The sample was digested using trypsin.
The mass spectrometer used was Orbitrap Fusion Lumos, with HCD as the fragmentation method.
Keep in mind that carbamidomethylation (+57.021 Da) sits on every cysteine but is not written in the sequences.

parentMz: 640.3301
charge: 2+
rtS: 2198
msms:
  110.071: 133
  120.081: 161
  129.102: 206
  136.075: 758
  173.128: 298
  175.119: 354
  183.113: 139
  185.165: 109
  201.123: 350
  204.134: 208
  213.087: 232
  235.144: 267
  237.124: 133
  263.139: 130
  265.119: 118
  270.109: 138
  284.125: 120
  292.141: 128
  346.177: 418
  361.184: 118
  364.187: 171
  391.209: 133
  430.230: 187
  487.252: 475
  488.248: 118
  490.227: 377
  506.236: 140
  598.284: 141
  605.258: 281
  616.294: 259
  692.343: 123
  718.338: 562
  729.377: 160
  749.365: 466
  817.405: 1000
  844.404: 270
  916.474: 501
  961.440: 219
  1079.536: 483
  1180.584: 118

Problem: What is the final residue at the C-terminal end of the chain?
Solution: The residue is arginine (R).

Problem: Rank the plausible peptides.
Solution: VTYVVLDEADR
Match confidence: high
Lower-ranked matches: nothing close

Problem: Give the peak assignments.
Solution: immonium Y at 136.075; a(2) at 173.128; y(1) at 175.119; b(2)-H2O at 183.113; b(2) at 201.123; internal YV-CO at 235.144; internal TY-CO at 237.124; internal YV at 263.139; internal TY at 265.119; b(3)-H2O at 346.177; y(3) at 361.184; b(3) at 364.187; y(4) at 490.227; y(5) at 605.258; y(6) at 718.338; y(7) at 817.405; y(8) at 916.474; y(9) at 1079.536; y(10) at 1180.584